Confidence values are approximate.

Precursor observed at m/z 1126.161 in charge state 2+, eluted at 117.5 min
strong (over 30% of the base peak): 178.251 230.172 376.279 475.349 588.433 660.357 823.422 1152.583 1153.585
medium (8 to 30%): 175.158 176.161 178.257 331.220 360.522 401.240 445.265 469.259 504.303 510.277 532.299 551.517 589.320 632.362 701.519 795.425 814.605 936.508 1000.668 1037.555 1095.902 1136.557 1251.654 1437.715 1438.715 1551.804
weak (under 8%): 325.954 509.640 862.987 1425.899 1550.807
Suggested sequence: [TMT6plex]-TNSGAYLTDVGELIIVK[TMT6plex]
Certainty: near certain
Mods: a TMT 6/10/11-plex tag on the N-terminus and a TMT 6/10/11-plex tag on K17
Elemental formula: C96[13C]8H173N21[15N]2O31
Intensity explained: 71%
Bond coverage: 15 of 16
Protein match: Transcriptional regulator, LysR family (Dhaf_4911, B8G0G9)
Taxon: Desulfitobacterium hafniense
Order taken from the database: G11-E12
Fragment ions:
230.17: whole tag
1153.59: b9 iso1
823.42: b6
1152.58: b9
660.36: b5
376.28: y1
475.35: y2
588.43: y3
936.51: b7
632.36: a5
445.27: b2
589.32: b4
1037.56: b8
701.52: y4
795.43: a6
331.22: b1
532.30: b3
1251.65: b10
504.30: a3
1437.72: b12
1000.67: y7
814.61: y5
1550.81: b13

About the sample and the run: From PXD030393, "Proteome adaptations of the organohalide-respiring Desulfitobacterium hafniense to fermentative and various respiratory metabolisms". Species: Desulfitobacterium hafniense DCB-2. Sample conditions: strain: DCB-2; material: cells; extract: OFF-Gel peptide fraction; fraction: 02. Proteins were proteolysed with trypsin. MS2 spectra: HCD, acquired on Orbitrap Fusion Lumos.